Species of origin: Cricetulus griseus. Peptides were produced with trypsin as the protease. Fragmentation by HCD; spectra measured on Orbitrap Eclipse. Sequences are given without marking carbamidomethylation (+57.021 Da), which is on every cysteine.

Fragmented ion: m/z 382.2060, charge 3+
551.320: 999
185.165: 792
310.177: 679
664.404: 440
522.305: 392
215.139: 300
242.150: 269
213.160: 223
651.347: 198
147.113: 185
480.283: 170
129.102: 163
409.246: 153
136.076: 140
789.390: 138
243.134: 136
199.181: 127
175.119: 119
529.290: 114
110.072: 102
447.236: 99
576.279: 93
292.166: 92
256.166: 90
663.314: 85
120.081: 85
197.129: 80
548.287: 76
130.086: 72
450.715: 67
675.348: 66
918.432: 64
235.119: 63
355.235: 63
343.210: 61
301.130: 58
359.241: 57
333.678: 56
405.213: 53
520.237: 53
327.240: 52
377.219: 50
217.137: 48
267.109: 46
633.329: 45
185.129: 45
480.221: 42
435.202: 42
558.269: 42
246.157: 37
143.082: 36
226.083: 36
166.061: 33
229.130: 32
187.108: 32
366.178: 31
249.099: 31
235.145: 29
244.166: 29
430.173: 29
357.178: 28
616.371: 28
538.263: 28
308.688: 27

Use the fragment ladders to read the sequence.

Converting the precursor at m/z 382.2060 (3+) to neutral mass gives 1143.596 Da.

y ions, from the C-terminus, starting at water plus a proton (19.018):
y1 147.113: +128.095 = K
y2 310.177: +163.064 = Y
y3 447.236: +137.059 = H
y4 576.279: +129.043 = E
y5 675.348: +99.069 = V
y6 789.390: +114.042 = N
y7 918.432: +129.042 = E
From: last y ion; to: whole peptide (MH+); difference: 226.17 = maybe L/I + L/I

Combined: {226.17}ENVEHYK. These steps give only the mass of each gap.

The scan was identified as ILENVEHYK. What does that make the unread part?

The gap of 226.17 is IL, calculated 226.168.
Its calculated mass is 1143.592 Da, and the precursor gives 1143.596.

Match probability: 99%
Annotated peaks:
imm. H	110.072
y1-H2O	129.102
y1-NH3	130.086
imm. Y	136.076
y1	147.113
a2	199.181
y2-H2O	292.166
y2	310.177
int LEN	357.178
int VEH	366.178
int EHY	430.173
y3	447.236
y7-H2O²⁺	450.715
int NVEH	480.221
b5-H2O	551.320
y4-H2O	558.269
y4	576.279
y5	675.348
y6	789.390
y7	918.432
Probable second peptide in the scan: VLAAVYK, charge 2, m/z 382.24; its peaks: b2 213.160, b4 355.235, y3 409.246, y4 480.283, y6 664.404